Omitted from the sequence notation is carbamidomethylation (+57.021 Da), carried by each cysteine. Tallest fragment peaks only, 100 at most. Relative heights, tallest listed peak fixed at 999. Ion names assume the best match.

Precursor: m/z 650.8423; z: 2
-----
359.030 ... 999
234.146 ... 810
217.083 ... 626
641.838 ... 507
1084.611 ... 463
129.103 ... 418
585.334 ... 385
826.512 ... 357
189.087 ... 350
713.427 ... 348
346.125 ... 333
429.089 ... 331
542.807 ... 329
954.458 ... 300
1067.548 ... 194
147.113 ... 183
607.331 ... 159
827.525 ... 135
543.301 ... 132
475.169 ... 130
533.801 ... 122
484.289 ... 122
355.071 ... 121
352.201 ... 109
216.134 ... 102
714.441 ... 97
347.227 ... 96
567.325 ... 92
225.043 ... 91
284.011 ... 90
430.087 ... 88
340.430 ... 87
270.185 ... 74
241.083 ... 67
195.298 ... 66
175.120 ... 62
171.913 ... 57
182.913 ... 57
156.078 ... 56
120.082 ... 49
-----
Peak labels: 147.11 = y1+ +K | 234.15 = y2+ +S | 347.23 = y3+ +I | 484.29 = y4+ +H | 585.33 = y5+ +T | 713.43 = y6+ +K | 826.51 = y7+ +L | 1084.61 = y9+ +EE | 542.81 = y9++ | 607.33 = y10++ +E | 217.08 = b2+ +SE | 346.13 = b3+ +E | 475.17 = b4+ +E | 954.46 = b8+ | 1067.55 = b9+ +I | 129.10 = y1-H2O+ | 216.13 = y2-H2O+ | 567.33 = y5-H2O+ | 533.80 = y9-H2O++ | 189.09 = a2+ | 641.84 = precursor-H2O++ | 352.20 = internal THI
Top candidate: SEEELKTHISK 99%
PTMs: none
Chemical formula: C55H93N15O21
Monoisotopic mass: 1299.6670 Da
Cleavages seen: 10 of 10
Source protein: X-ray repair cross-complementing protein 6 (XRCC6, P12956)
Position in protein: 560-570
Organism: Homo sapiens
Observed mass: 1299.670 Da

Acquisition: Sample: Homo sapiens. For these spectra the fragmentation method was HCD.